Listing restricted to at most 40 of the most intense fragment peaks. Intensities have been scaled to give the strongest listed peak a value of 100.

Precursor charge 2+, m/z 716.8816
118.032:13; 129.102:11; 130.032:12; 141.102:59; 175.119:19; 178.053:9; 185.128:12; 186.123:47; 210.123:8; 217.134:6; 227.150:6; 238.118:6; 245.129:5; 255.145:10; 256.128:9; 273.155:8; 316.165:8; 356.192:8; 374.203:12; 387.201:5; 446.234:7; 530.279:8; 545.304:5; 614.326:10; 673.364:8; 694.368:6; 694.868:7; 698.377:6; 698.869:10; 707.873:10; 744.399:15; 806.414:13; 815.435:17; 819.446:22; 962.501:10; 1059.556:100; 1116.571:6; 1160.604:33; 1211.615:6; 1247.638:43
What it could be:
1. [+57.0215]-KSTPFAAQVAAER 0.70
2. K[+57.0215]STPFAAQVAAER 0.20
Positional isomers that this scan does not fully resolve.
Measured neutral mass: 1431.749 Da
Annotated peaks, taking the likeliest candidate:
118.032:13 ?; 129.102:11 ?; 130.032:12 ?; 141.102:59 ?; 175.119:19 y1; 178.053:9 ?; 185.128:12 ?; 186.123:47 b1; 210.123:8 ?; 217.134:6 int. PF-CO; 227.150:6 ?; 238.118:6 ?; 245.129:5 int. PF; 255.145:10 b2-H2O; 256.128:9 b2-NH3; 273.155:8 b2; 316.165:8 int. PFA; 356.192:8 b3-H2O; 374.203:12 b3; 387.201:5 int. PFAA; 446.234:7 y4; 530.279:8 y10++; 545.304:5 y5; 614.326:10 int. PFAAQV; 673.364:8 y6; 694.368:6 ?; 694.868:7 ?; 698.377:6 ?; 698.869:10 ?; 707.873:10 precursor-H2O++; 744.399:15 y7; 806.414:13 ?; 815.435:17 y8; 819.446:22 ?; 962.501:10 y9; 1059.556:100 y10; 1116.571:6 ?; 1160.604:33 y11; 1211.615:6 ?; 1247.638:43 y12

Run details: The sample: method: data-dependent acquisition. Proteins were digested with trypsin. Note that fragmentation was by HCD.